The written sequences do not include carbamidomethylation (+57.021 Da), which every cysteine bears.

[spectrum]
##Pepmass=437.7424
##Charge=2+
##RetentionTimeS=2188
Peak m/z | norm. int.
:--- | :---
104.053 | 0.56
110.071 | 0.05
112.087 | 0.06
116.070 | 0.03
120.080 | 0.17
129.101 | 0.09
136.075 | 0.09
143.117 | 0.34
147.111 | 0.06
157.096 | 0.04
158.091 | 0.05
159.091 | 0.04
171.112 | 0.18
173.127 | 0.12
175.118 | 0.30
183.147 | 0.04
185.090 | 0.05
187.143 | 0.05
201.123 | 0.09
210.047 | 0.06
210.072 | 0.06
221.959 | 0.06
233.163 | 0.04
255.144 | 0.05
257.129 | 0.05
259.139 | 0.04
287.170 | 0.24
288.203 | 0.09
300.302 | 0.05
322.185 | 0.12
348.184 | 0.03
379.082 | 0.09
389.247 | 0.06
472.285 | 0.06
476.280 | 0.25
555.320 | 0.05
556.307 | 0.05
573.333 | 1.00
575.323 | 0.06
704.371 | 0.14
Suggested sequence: GLMPSITR
Estimated probability: 98%
PTMs: none
Molecular formula: C37H67N11O11S
Theoretical neutral mass: 873.4742 Da
Matched intensity: 72%
Bonds covered: 5 of 7
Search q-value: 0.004
Peak labels: 175.118 is y1, 389.247 is y3, 476.280 is y4, 573.333 is y5, 287.170 is y5^2, 704.371 is y6, 171.112 is b2, 158.091 is y1-NH3, 259.139 is y2-NH3, 555.320 is y5-H2O, 556.307 is y5-NH3, 143.117 is a2, 157.096 is internal-PS-CO, 173.127 is internal-SI-CO, 185.090 is internal-PS, 201.123 is internal-SI, 104.053 is immonium M, 112.087 is immonium R-NH3

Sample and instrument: Proteins were digested with trypsin. The instrument in this experiment was Q Exactive HF-X.